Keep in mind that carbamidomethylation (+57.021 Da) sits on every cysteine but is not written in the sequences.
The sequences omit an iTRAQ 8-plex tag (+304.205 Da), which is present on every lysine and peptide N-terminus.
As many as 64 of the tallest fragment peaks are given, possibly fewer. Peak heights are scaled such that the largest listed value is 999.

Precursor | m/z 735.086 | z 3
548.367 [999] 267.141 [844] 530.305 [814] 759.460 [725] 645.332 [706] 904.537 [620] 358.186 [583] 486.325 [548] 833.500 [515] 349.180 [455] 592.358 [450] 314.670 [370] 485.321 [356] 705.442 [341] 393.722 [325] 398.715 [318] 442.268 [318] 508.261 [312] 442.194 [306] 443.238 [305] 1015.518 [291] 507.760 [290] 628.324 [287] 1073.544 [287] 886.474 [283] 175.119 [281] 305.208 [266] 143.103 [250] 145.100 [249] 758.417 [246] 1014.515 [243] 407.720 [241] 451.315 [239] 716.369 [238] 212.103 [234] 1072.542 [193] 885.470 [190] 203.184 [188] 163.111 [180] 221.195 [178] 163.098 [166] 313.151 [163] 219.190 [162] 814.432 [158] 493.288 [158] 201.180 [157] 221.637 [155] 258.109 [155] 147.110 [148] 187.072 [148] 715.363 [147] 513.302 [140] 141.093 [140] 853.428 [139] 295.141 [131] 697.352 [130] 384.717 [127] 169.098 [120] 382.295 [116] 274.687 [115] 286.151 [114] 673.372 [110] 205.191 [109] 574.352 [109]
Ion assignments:
451.32	y1 +K
548.37	y2 +P
274.69	y2++
759.46	y4 +PN
493.29	b2 +TS
592.36	b3 +V
705.44	b4 +I
833.50	b5 +Q
904.54	b6 +A
574.35	b3-H2O
305.21	whole tag
Candidates, best first:
1. TSVIQAPSQEVPNPK, probability 0.99
Modifications: only the fixed ones | Formula: C83[13C]14H163N25[15N]2O30 | Share of listed intensity explained: 25% | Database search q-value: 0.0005

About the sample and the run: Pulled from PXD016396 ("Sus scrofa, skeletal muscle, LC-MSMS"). Sample origin: Sus scrofa domesticus. Experimental condition: run type: fraction series; strain: Duroc x Landrace x Large White crossbred; material: longissimus dorsi skeletal muscle; multiplexed diets: control (1.31% lysine), lysine deficiency (0.83% lysine), lysine rescue, pooled reference; fraction: 14. Digestion protease: trypsin. Fragmentation: HCD; instrument: Orbitrap Fusion.